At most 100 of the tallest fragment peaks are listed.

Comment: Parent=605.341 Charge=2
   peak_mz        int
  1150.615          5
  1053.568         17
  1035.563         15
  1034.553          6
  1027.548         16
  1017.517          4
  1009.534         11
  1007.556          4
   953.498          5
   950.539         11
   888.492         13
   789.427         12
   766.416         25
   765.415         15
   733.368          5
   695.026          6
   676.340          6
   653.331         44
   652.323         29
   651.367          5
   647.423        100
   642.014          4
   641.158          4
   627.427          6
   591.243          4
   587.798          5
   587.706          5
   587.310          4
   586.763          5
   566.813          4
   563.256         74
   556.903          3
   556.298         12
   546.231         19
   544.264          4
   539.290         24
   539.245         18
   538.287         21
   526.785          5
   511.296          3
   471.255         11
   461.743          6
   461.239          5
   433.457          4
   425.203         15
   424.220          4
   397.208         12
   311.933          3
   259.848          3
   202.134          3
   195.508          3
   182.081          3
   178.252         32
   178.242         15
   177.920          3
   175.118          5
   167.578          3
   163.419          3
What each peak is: 175.118 -> y1 +R, 647.423 -> y5, 1053.568 -> y8 +YQD, 563.256 -> b4, 676.340 -> b5 +I, 789.427 -> b6 +L, 888.492 -> b7 +V, 1035.563 -> b8 +F, 546.231 -> b4-NH3
Ranking:
- RYQDILVFR: very high, 99%
Modified residues: none
Matched intensity: 37%
Bonds covered: 6 of 8
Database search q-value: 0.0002
Protein match: Spermidine synthase (SRM, P19623)
Neutral mass: 1208.667 Da
Residues whose order the peaks leave open: Y2-D4
Looks chimeric with: EEALILDNKY [z=2] - 182.081 -> y1, 424.220 -> y3, 539.245 -> y4, 556.298 -> b5, 765.415 -> y6

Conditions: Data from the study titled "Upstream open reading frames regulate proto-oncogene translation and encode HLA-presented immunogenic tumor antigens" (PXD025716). Species of origin: Homo sapiens. The sample: material: CD34-enriched hematopoietic progenitor cells from mobilized blood; clinical group: benign (no hematological malignancy); extract: HLA class I peptides (W6/32 immunoaffinity); method: nano-LC-MS/MS, Orbitrap Fusion Lumos, CID, positive. Enzyme field: none; sample not digested. Fragmentation = CID.